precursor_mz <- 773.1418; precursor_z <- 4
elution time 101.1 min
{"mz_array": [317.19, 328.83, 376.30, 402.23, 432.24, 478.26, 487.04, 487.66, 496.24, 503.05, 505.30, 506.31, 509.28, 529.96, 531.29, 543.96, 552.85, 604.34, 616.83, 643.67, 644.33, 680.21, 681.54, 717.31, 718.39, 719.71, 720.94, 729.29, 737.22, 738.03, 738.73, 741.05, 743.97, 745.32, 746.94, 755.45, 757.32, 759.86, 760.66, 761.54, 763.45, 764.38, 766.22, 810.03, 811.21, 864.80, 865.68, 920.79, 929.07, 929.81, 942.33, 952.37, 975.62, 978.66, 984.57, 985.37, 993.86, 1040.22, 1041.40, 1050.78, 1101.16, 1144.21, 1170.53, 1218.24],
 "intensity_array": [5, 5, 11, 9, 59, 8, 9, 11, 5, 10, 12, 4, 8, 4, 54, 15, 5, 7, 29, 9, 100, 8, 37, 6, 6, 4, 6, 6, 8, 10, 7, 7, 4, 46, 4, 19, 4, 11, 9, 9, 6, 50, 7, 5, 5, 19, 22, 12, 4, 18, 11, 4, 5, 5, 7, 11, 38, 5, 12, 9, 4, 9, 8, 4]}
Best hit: [TMT6plex]-AAHFFSTLQEWPQTHQASISYTGPR
Assignment confidence: 0.90
Precursor mass error: +0.7 ppm
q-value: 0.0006
From protein: Acylglycerol kinase, mitochondrial (Agk, Q9ESW4)
Observed mass: 3088.538 Da
Peak annotations: {"y17^2": 993.86, "b10^2": 681.54, "b9^2": 616.83, "y15^2": 864.80, "y16^2": 929.81, "b5^2": 402.23, "y20^2": 1144.21, "b3": 509.28, "y6": 680.21, "b4^2": 328.83, "b8^2": 552.85, "b7^2": 496.24}

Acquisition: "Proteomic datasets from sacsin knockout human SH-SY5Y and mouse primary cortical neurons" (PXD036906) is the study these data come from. The sample derives from Mus musculus. Digestion protease: trypsin. The fragments were produced by CID. Low-resolution MS/MS; allow 0.5 m/z on fragment masses.